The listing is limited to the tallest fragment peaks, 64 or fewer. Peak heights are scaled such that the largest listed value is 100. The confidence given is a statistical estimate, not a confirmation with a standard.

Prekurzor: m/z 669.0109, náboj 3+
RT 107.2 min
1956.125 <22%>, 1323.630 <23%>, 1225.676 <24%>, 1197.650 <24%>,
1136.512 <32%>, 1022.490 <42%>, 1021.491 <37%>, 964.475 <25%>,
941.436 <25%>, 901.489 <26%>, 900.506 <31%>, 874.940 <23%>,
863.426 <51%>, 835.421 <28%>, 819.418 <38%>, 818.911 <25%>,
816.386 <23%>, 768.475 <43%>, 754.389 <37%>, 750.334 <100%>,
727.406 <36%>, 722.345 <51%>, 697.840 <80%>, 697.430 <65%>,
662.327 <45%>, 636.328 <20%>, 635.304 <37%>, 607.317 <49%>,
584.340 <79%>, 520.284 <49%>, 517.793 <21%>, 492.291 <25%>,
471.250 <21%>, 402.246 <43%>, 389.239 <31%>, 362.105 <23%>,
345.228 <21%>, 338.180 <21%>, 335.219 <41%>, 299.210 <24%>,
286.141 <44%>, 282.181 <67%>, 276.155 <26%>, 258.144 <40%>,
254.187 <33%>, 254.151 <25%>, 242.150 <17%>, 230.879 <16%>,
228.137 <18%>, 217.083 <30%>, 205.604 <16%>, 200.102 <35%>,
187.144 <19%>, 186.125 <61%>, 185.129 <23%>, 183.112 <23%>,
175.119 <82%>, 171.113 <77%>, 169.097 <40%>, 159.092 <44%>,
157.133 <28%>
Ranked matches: {"[+57.0215]-LKLGDIATDGTLDDMIEK": "possible", "LK[+57.0215]LGDIATDGTLDDMIEK": "unlikely"}
Positional isomers that this scan does not fully resolve.
Protein: Beta-lactamase family protein (Rmet_5786, Q1LB31) | Position in protein: 157-174 | Taxon: Cupriavidus metallidurans | Neutral mass: 2004.011 Da
Labelled peaks (best match): 276.16 is y2 +EK, 389.24 is y3 +I, 520.28 is y4 +M, 635.30 is y5 +D, 750.33 is y6 +D, 863.43 is y7 +L, 964.48 is y8 +T, 1021.49 is y9 +G, 1136.51 is y10 +D, 171.11 is b1 +[+57.0215]-L, 299.21 is b2 +K, 584.34 is b5 +LGD, 697.43 is b6 +I, 768.48 is b7 +A, 258.14 is y2-18, 282.18 is b2-17, 286.14 is int LGD, 362.11 is int DDM, 1022.49 is y9 M+1

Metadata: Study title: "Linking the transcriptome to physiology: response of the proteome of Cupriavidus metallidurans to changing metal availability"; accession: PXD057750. The origin of the sample is Cupriavidus metallidurans CH34. Recorded for this sample: medium: Tris-buffered mineral salt medium with sodium gluconate. Protease: trypsin. Instrument and fragmentation method: Orbitrap Exploris 480, HCD.